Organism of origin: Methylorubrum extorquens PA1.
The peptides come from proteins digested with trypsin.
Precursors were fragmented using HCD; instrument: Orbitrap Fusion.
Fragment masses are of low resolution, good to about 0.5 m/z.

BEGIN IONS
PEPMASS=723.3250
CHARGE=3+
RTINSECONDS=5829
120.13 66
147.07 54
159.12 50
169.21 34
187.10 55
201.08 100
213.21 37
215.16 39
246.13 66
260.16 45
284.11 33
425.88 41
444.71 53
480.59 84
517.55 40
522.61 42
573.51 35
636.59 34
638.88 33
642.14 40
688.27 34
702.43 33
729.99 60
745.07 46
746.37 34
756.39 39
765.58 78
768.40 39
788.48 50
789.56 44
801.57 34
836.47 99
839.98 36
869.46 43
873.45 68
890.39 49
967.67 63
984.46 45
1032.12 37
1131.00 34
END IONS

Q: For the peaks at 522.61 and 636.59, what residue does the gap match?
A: A difference of 113.98 is observed; it matches asparagine (N), residue mass 114.04.

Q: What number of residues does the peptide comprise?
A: Residues: 20.

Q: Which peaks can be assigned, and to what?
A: y1 +K at 147.07; y4 +MML at 522.61; y5 +N at 636.59; y6 +E at 765.58; y7 +A at 836.47; y8 +M at 967.67; b2 +SA at 159.12; b10^2+ at 480.59; b14^2+ at 702.43; y2 or a3 at 260.16

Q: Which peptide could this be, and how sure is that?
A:
1) SAEAADEDVAEIMAENMMLK	very high

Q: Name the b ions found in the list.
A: b2, b10 and b14.

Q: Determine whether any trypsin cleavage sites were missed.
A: Count: 0.

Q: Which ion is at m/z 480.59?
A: That's b10^2+ at m/z 480.59, in other words the first 10 residues (SAEAADEDVA), charge 2+.